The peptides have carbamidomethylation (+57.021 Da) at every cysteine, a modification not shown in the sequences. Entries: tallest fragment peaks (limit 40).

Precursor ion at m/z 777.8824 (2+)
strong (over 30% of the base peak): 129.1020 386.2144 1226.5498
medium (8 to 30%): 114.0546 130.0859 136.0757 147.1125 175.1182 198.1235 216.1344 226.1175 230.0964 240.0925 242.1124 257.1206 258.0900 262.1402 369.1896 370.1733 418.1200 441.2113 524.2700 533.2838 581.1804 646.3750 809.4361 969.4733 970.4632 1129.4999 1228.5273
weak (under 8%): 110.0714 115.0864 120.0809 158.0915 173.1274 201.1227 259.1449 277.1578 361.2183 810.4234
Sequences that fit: {"LSKPCCYIFPGGR": 0.99}
Modified residues: only the fixed ones | Elemental formula: C69H107N19O18S2 | Theoretical neutral mass: 1553.7483 Da | Mass error: +1.3 ppm | Explained intensity: 41% | Bonds covered: 9 of 12 | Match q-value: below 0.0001 | Precursor neutral mass: 1553.750 Da
Annotation: {"imm. F": 120.0809, "imm. Y": 136.0757, "y1-NH3": 158.0915, "a2": 173.1274, "y1": 175.1182, "b2": 201.1227, "y4-NH3": 369.1896, "y4": 386.2144, "int PCC": 418.1200, "y5": 533.2838, "y6": 646.3750, "y7": 809.4361, "y8": 969.4733, "y9": 1129.4999, "y10": 1226.5498}

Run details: The biological source of the sample is Mus musculus. Sample details: strain: C57BL/6J; material: retina; extract: global proteome (no glycan enrichment). The peptides result from digestion with trypsin. Spectra from LTQ Orbitrap Velos, fragmentation method HCD.